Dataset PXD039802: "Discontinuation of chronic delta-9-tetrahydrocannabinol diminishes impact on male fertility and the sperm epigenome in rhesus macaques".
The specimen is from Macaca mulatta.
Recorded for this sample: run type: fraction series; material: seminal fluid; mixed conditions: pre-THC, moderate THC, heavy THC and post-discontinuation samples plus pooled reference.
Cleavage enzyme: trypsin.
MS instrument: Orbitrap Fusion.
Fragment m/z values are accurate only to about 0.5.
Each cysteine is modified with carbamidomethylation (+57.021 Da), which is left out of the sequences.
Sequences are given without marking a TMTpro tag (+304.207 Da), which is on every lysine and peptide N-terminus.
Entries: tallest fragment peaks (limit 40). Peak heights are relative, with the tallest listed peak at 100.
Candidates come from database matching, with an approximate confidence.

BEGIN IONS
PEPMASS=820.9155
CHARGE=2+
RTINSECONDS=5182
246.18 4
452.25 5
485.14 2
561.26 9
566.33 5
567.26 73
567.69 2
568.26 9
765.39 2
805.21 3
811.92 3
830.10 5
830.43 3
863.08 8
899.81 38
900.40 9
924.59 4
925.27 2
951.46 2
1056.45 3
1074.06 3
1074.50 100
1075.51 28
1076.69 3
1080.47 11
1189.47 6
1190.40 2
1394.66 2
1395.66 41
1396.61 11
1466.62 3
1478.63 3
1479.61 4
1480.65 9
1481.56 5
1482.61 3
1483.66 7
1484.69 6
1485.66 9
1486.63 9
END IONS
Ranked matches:
#1 FDPTWESLDAR | 99%
Elemental formula: C68[13C]7H110N16[15N]2O23 | Mass error: -0.1 ppm | Bond coverage: 7 of 10 | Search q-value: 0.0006 | Neutral mass: 1639.816 Da
Peaks accounted for: 1074.50 = y9 | 567.26 = b2 | 1395.66 = b9 | 1075.51 = y9 13C | 1396.61 = b9 13C | 1080.47 = b6 | 561.26 = y5 | 1189.47 = y10 | 452.25 = b1 | 246.18 = y2 | 811.92 = p-H2O^2 | 1466.62 = b10 | 1056.45 = y9-H2O | 1190.40 = y10 13C | 765.39 = b4 | 951.46 = b5